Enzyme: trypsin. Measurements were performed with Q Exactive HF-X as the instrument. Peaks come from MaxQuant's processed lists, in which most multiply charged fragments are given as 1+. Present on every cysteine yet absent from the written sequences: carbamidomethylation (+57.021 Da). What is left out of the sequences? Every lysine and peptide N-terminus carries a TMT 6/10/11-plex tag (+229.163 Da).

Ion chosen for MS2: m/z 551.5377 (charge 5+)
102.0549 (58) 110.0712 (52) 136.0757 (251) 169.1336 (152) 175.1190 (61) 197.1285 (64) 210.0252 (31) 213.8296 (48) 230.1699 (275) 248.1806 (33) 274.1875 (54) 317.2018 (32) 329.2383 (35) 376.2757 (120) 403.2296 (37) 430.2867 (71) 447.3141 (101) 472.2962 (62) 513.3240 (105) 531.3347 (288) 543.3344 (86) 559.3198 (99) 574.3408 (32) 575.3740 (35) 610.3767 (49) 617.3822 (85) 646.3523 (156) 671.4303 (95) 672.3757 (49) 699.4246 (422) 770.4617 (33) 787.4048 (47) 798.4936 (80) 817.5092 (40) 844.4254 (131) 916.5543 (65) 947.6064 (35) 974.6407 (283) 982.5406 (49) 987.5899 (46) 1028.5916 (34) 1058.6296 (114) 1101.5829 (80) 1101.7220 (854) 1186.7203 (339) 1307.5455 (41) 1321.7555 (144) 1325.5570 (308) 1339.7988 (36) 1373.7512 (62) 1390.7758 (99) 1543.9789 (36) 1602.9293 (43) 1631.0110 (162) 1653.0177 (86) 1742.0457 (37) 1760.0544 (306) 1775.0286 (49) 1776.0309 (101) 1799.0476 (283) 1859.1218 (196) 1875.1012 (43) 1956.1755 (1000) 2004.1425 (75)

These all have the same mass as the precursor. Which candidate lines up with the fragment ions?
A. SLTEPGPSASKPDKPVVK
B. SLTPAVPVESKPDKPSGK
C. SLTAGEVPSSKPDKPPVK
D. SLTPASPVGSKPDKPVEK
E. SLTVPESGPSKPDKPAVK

Answer: B

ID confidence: 0.99
Fragment matches: 102.0549 is imm. E; 169.1336 is int(VP-CO); 197.1285 is int(VP); 230.1699 is intact tag; 317.2018 is b1; 376.2757 is y1; 430.2867 is b2; 513.3240 is b3-H2O; 531.3347 is b3; 574.3408 is int(ESK); 610.3767 is b4-H2O; 617.3822 is y4; 671.4303 is a5; 699.4246 is b5; 770.4617 is int(PVESK); 798.4936 is b6; 974.6407 is y5; 1186.7203 is y7; 1543.9789 is y8; 1631.0110 is y9; 1742.0457 is y10-H2O; 1760.0544 is y10; 1859.1218 is y11; 1956.1755 is y12